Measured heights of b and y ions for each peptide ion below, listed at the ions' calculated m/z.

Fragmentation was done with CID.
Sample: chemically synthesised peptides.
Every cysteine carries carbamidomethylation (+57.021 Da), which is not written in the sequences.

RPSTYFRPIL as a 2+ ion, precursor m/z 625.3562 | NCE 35
254.161	8	b2
342.239	10	y3
442.241	5	b4
455.263	100	y7²⁺
498.340	3	y4
503.267	10	b8²⁺
547.306	10	y9²⁺
559.809	97	b9²⁺
605.304	18	b5
645.408	8	y5
752.373	23	b6
808.472	8	y6
908.474	8	b7
909.519	10	y7
996.551	13	y8
1093.604	72	y9

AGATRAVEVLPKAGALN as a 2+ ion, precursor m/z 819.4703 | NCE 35
428.238	1	b9²⁺
441.774	2	y9²⁺
445.241	1	y5
457.252	1	b5
573.336	2	y6
627.357	5	b7
632.872	8	b13²⁺
661.383	2	b14²⁺
669.399	4	y13²⁺
670.388	20	y7
696.902	2	b15²⁺
753.444	2	b16²⁺
755.441	1	y15²⁺
756.400	14	b8
783.472	8	y8
855.468	25	b9
882.541	3	y9
968.552	100	b10
1011.583	2	y10
1065.605	2	b11
1193.700	9	b12
1264.737	1	b13

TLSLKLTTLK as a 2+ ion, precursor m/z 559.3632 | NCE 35
215.139	12	b2
260.197	3	y2
302.171	7	b3
352.239	3	y6²⁺
361.245	5	y3
408.781	1	y7²⁺
415.255	2	b4
452.297	100	y8²⁺
462.292	12	y4
508.839	14	y9²⁺
543.350	5	b5
575.376	23	y5
656.434	6	b6
703.471	25	y6
757.482	8	b7
816.555	14	y7
858.529	5	b8
903.587	74	y8
971.614	12	b9

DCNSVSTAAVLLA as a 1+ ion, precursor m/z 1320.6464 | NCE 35
745.445	1	y8
835.325	4	b8
906.362	8	b9
1005.431	29	b10
1045.589	2	y11
1118.515	52	b11
1205.620	3	y12
1231.599	100	b12

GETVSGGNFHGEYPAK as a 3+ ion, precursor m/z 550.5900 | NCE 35
187.071	2	b2
288.119	3	b3
387.187	4	b4
474.219	4	b5
522.231	1	b11²⁺
531.241	1	b6
531.754	2	y9²⁺
560.265	4	y10²⁺
588.775	33	y11²⁺
632.291	100	y12²⁺
664.330	1	y6
681.826	23	y13²⁺
732.349	45	y14²⁺

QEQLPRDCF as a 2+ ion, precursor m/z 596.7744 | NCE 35
258.108	3	b2
326.117	3	y2
386.167	4	b3
441.144	1	y3
468.224	3	y7²⁺
499.251	8	b4
514.235	7	b8²⁺
694.298	100	y5
807.382	11	y6
867.432	2	b7
935.440	7	y7

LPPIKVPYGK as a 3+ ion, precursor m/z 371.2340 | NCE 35
211.144	11	b2
232.629	3	y4²⁺
282.163	3	y5²⁺
324.726	3	b6²⁺
451.279	100	y8²⁺
464.250	4	y4
499.805	27	y9²⁺
549.376	1	b5
691.414	1	y6